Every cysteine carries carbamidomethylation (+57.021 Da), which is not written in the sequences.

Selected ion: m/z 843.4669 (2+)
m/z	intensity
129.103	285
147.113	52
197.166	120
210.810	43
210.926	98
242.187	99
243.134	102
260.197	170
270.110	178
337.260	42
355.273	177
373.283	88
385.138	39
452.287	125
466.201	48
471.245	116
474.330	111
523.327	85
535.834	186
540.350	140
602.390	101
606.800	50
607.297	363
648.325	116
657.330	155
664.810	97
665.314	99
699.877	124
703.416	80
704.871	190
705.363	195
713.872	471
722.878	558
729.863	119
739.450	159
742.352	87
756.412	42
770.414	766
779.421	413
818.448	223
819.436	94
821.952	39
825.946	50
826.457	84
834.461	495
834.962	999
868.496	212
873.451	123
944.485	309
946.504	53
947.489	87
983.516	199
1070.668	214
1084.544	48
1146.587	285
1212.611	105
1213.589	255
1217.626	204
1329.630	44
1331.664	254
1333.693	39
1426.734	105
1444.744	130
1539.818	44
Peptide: KLLNAYDEHQTLLK
Chance of being right: 99%
Modified residues: none | Calculated mass: 1684.9148 Da | Error: +2.6 ppm | Protein: Pre-mRNA-processing factor 39 (PRPF39, Q86UA1) | Location: 586-599 | Species: Homo sapiens | Precursor neutral mass: 1684.919 Da
Ion assignments:
147.113,y1
260.197,y2
373.283,y3
474.330,y4
602.390,y5
739.450,y6
868.496,y7
983.516,y8
1146.587,y9
1217.626,y10
1331.664,y11
1444.744,y12
722.878,y12^2
779.421,y13^2
242.187,b2
355.273,b3
540.350,b5
703.416,b6
818.448,b7
947.489,b8
1084.544,b9
1212.611,b10
606.800,b10^2
657.330,b11^2
1426.734,b12
713.872,b12^2
1539.818,b13
770.414,b13^2
129.103,y1-18
337.260,b3-18
452.287,b4-17
523.327,b5-17
648.325,b11-18^2
704.871,b12-18^2
705.363,b12-17^2
834.461,prec-18^2
834.962,prec-17^2

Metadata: The sample was prepared from Homo sapiens. Ions fragmented via HCD.